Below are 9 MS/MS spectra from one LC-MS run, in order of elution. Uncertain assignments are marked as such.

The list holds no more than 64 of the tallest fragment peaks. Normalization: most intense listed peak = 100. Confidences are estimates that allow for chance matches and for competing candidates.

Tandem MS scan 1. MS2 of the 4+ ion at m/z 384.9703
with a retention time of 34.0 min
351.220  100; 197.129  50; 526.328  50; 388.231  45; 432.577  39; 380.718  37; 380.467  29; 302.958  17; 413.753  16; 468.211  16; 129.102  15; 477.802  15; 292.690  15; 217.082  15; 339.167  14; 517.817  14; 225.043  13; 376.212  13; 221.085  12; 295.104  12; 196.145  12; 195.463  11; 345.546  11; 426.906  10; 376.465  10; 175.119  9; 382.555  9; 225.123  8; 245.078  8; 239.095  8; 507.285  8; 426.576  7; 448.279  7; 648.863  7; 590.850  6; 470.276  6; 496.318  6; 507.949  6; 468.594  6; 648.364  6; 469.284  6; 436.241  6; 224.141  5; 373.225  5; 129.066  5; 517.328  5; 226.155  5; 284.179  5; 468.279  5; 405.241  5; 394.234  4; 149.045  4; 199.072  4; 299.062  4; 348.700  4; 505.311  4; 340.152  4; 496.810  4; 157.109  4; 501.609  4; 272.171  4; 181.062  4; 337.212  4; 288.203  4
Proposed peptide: QLDEPKLERRPR, 99%
Modified residues: none | Chemical formula: C65H113N23O20 | Precursor error: -0.7 ppm | Bond coverage: 9 of 11 | Stretches of unproven order: L7-E8
Fragment assignments: 351.220 [y8^3]; 526.328 [y8^2]; 432.577 [y10^3]; 380.718 [p-NH3^4]; 380.467 [p-H2O^4]; 413.753 [y6^2]; 468.211 [b4-H2O]; 477.802 [y7^2]; 292.690 [y4^2]; 217.082 [int. DE-CO]; 339.167 [b3-H2O]; 517.817 [y8-NH3^2]; 195.463 [y4^3]; 175.119 [y1]; 225.123 [b2-NH3]; 245.078 [int. DE]; 648.863 [y10^2 isotope]; 590.850 [y9^2]; 470.276 [y11^3]; 648.364 [y10^2]; 469.284 [y7-NH3^2]; 224.141 [b2-H2O]; 517.328 [y8-H2O^2]; 226.155 [int. PK]; 284.179 [y4-NH3^2]; 468.279 [int. EPKL]; 405.241 [y6-NH3^2]; 394.234 [y9^3]; 348.700 [y5-NH3^2]; 340.152 [b3-NH3]; 157.109 [y1-H2O]; 272.171 [y2]

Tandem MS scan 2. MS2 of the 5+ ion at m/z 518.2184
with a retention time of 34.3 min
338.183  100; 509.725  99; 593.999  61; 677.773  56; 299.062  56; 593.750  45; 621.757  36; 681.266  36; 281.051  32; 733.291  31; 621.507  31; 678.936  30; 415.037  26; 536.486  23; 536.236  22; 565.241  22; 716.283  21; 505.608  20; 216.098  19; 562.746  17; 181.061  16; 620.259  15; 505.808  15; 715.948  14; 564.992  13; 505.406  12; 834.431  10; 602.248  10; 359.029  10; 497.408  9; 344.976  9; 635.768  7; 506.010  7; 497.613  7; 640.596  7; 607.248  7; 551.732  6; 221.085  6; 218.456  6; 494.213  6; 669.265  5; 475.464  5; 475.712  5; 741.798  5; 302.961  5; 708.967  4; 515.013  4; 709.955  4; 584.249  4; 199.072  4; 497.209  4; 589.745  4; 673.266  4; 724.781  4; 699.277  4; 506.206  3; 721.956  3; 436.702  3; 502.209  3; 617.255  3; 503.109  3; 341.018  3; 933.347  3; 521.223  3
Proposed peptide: SQDDGGENRSRDHDYRDMDYR, 90%
Modified residues: none | Chemical formula: C101H151N37O42S | Precursor error: +0.7 ppm | Bond coverage: 6 of 20 | Stretches of unproven order: S1-Q2, D3-D12, H13-D14, Y15-R16, M18-D19, Y20-R21
Fragment assignments: 338.183 [y2]; 509.725 [y7^2]; 681.266 [y5-H2O]; 216.098 [b2]; 635.768 [y9^2]; 584.249 [y4]; 199.072 [b2-NH3]; 699.277 [y5]

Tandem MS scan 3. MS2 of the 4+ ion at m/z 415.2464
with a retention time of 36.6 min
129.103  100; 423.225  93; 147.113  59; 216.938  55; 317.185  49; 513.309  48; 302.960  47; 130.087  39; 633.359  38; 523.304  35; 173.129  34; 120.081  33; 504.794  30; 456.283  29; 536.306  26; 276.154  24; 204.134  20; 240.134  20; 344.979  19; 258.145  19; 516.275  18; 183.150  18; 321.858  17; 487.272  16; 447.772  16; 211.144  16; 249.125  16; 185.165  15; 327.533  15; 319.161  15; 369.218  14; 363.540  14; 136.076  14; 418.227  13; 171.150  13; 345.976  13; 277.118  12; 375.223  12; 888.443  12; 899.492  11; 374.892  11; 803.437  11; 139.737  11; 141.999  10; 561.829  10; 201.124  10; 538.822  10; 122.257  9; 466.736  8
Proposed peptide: KQEAKKVVNPLFEK, 90%
Modified residues: none | Chemical formula: C76H128N20O21 | Precursor error: +0.1 ppm | Bond coverage: 6 of 13 | Stretches of unproven order: K1-V8
Fragment assignments: 129.103 [y1-H2O]; 423.225 [y3]; 147.113 [y1]; 317.185 [y5^2]; 513.309 [b9^2]; 130.087 [y1-NH3]; 633.359 [y5]; 120.081 [b2-H2O^2]; 504.794 [b9-NH3^2]; 456.283 [b8^2]; 536.306 [y4]; 276.154 [y2]; 240.134 [b2-NH3]; 258.145 [y2-H2O]; 183.150 [int. PL-CO]; 447.772 [b8-NH3^2]; 211.144 [int. PL]; 249.125 [int. FE-CO]; 277.118 [int. FE]; 375.223 [b10^3 isotope]; 374.892 [b10^3]; 561.829 [b10^2]

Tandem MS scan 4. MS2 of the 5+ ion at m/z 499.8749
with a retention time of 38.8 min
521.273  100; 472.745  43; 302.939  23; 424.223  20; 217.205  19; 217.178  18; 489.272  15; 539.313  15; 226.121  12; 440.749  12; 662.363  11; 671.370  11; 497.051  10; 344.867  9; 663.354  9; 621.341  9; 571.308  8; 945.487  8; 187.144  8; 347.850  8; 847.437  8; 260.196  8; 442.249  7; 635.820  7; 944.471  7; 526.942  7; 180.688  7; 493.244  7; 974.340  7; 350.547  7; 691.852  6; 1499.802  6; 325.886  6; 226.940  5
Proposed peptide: unidentified

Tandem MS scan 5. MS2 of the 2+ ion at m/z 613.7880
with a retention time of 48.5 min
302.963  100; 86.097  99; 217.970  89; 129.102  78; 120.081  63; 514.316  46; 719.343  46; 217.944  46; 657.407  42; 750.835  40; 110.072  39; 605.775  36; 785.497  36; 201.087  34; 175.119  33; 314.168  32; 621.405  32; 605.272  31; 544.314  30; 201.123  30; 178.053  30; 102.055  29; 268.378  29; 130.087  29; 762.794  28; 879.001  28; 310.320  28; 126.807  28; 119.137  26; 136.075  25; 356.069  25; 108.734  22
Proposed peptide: unidentified

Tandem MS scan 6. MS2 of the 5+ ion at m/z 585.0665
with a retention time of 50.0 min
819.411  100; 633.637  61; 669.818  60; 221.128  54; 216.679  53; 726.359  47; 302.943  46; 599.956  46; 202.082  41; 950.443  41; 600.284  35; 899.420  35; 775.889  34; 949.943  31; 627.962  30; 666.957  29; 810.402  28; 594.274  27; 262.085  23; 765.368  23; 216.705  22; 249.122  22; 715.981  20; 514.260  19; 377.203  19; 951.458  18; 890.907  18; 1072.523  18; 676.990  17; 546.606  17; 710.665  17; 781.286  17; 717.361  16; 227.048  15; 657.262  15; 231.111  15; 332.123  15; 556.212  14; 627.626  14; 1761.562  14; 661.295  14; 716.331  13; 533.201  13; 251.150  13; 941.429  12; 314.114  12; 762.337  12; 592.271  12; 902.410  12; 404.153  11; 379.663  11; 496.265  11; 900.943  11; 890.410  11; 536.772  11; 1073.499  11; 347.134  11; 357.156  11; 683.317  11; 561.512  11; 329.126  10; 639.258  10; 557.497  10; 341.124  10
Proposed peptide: unassigned

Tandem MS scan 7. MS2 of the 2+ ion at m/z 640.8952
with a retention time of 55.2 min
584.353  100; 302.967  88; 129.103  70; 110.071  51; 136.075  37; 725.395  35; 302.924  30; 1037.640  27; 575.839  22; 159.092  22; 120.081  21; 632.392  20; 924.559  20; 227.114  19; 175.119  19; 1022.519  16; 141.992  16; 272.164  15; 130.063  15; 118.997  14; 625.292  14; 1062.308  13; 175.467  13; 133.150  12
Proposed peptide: SLRNLLSPKPR, 60%
Fragment assignments: 584.353 [b5]; 632.392 [p-NH3^2]; 924.559 [y8]; 175.119 [y1]

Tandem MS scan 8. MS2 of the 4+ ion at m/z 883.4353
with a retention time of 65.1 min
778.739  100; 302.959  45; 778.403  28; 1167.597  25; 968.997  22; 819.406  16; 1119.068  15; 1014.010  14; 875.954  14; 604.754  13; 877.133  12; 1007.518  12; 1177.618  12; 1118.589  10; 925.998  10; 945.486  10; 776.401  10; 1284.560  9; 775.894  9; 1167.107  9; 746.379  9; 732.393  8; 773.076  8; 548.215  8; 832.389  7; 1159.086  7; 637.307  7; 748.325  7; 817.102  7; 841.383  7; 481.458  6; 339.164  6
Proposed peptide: FC(cam)KYEHDDIVSTVSVLSSGTQAVSGSKDIC(cam)IK, 90%
Modified residues: carbamidomethylation on C2 and carbamidomethylation on C30 | Chemical formula: C151H244N40O53S2 | Precursor error: +1.5 ppm | Bond coverage: 11 of 31 | Stretches of unproven order: F1-D8, V10-T12, G19-Q21, A22-V23, S24-K32
Fragment assignments: 968.997 [y19^2]; 819.406 [y16^2]; 875.954 [y17^2]; 604.754 [b9^2]; 1007.518 [y9]; 1177.618 [y11]; 776.401 [y15^2 isotope]; 775.894 [y15^2]; 732.393 [y14^2]; 548.215 [b8^2]; 832.389 [b14-H2O^2]; 748.325 [b12^2]; 841.383 [b14^2]

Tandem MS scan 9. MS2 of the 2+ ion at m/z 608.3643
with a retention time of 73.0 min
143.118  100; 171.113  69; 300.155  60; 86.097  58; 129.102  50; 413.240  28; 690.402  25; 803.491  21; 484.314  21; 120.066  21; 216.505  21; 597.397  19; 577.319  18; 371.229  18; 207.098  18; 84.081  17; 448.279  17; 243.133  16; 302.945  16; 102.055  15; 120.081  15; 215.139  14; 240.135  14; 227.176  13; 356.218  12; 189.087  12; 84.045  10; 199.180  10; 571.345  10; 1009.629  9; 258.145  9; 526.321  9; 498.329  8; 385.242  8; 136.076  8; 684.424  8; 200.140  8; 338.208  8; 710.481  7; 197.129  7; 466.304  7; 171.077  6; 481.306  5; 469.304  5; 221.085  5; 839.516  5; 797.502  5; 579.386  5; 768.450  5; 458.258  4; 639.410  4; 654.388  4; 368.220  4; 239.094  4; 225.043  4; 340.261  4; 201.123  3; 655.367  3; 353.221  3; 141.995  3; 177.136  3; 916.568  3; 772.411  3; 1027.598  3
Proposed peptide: GIEILLEKLST, 99%
Modified residues: none | Chemical formula: C55H98N12O18 | Precursor error: +1.5 ppm | Bond coverage: 8 of 10 | Stretches of unproven order: G1-I2, K8-L9
Fragment assignments: 143.118 [a2]; 171.113 [b2]; 300.155 [b3]; 86.097 [immonium L/I]; 413.240 [b4]; 690.402 [y6]; 803.491 [y7]; 484.314 [int. LLEK]; 120.066 [y1]; 577.319 [y5]; 371.229 [int. LEK]; 207.098 [y2]; 84.081 [immonium K-NH3]; 448.279 [y4]; 243.133 [int. IE]; 102.055 [y1-H2O]; 215.139 [int. IE-CO]; 240.135 [int. EK-H2O]; 227.176 [int. IL]; 356.218 [int. IEI]; 189.087 [y2-H2O]; 84.045 [immonium E-H2O]; 199.180 [int. IL-CO]; 571.345 [y10-NH3^2]; 1009.629 [b9]; 258.145 [int. EK]; 526.321 [b5]; 498.329 [a5]; 385.242 [a4]; 338.208 [int. IEI-H2O]; 469.304 [int. IEIL]; 768.450 [b7]; 458.258 [int. EKLS]; 639.410 [b6]; 340.261 [int. ILL]; 201.123 [int. LS]; 353.221 [int. LEK-H2O]; 916.568 [y8]; 1027.598 [y9-H2O]

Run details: Taxonomy: Homo sapiens. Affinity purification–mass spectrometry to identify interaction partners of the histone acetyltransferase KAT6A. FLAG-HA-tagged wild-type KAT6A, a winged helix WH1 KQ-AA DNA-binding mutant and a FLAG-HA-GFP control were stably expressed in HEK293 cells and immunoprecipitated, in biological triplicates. Experimental condition: strain: HEK293; material: cells; extract: FLAG immunoprecipitation. Peptides were generated by digestion with trypsin. Setup: Q Exactive HF, HCD.